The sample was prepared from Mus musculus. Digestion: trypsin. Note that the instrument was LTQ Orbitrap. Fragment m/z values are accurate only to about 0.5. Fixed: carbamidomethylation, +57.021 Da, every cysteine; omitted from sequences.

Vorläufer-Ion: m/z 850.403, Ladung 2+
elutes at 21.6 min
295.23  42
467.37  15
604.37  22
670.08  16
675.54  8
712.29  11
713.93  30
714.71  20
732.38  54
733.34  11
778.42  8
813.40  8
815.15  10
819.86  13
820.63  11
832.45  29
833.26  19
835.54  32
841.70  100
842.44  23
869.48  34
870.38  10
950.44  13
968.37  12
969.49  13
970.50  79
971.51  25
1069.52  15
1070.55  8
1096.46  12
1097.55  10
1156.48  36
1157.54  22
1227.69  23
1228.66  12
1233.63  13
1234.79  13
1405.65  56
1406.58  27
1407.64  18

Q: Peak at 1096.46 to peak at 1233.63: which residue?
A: The gap amounts to 137.17; the matching residue is histidine (H) at residue mass 137.06.

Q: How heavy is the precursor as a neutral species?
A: 1698.791 Da [(m/z − 1.00728) × 2].

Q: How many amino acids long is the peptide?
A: It has 17 residues.

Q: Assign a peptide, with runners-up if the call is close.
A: SWAQASVTHGAHGDGGR[Label:13C(6)]
Confidence: very strong

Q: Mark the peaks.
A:
295.23 → y3
467.37 → y5
604.37 → y6
675.54 → y7
712.29 → b7-H2O
713.93 → y15^2
732.38 → y8
733.34 → y8 M+1
813.40 → b8-H2O
841.70 → prec-H2O^2
869.48 → y9
870.38 → y9 M+1
950.44 → b9-H2O
968.37 → b9
970.50 → y10
971.51 → y10 M+1
1069.52 → y11
1070.55 → y11 M+1
1096.46 → b11
1097.55 → b11 M+1
1156.48 → y12
1157.54 → y12 M+1
1227.69 → y13
1228.66 → y13 M+1
1233.63 → b12
1405.65 → b14
1406.58 → b14 M+1

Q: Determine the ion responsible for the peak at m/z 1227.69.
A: m/z 1227.69 = y13; the last 13 residues (ASVTHGAHGDGGR), charge 1+.